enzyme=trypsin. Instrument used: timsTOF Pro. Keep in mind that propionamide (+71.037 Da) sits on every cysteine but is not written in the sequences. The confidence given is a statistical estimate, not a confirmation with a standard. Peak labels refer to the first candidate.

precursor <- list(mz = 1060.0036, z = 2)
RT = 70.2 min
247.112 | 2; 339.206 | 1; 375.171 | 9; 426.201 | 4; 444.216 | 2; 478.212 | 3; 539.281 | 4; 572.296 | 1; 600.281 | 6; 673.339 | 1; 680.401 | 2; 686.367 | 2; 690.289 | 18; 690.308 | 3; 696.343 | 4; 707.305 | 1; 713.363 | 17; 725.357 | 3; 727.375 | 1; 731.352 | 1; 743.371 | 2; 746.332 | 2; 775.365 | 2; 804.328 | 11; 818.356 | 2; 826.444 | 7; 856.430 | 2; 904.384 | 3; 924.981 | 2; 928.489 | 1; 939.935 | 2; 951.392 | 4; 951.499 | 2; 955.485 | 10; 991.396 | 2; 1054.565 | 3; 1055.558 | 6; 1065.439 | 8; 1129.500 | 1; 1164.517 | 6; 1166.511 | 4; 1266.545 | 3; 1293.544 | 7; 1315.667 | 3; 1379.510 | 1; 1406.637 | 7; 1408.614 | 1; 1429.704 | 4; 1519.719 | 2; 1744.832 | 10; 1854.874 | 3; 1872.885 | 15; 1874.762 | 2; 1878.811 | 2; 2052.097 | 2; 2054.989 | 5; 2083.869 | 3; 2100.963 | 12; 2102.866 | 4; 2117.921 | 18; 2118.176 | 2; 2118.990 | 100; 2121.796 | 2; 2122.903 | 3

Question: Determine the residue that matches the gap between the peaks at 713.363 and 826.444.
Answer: That is a gap of 113.081, so it matches leucine or isoleucine (L/I) (residue mass 113.084).

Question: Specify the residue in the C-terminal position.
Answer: Arginine (R).

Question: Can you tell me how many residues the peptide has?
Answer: 17 amino acid residues.

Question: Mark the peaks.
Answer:
478.212 y3+
690.289 y5+
804.328 y6+
951.392 y7+
1065.439 y8+
1164.517 y9+
1293.544 y10+
1406.637 y11+
1519.719 y12+
1744.832 y14+
1872.885 y15+
247.112 b2+
375.171 b3+
600.281 b5+
713.363 b6+
826.444 b7+
955.485 b8+
1054.565 b9+
1315.667 b11+
1429.704 b12+
1854.874 y15-H2O+
696.343 b6-NH3+
2118.990 p+
680.401 PQILEV internal

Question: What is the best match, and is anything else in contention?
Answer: {"VM[Oxidation]QPQILEVNFNPDCER": "99%"}

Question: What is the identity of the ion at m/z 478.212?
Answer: The peak at m/z 478.212 belongs to y3+, i.e. the last 3 residues (CER), charge 1+.

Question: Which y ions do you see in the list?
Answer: y3, y5, y6, y7, y8, y9, y10, y11, y12, y14 and y15.

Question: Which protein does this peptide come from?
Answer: Tubulin--tyrosine ligase-like protein 12 (TTLL12, Q14166), residues 598 to 614.

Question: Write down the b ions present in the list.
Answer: b2, b3, b5, b6, b7, b8, b9, b11 and b12.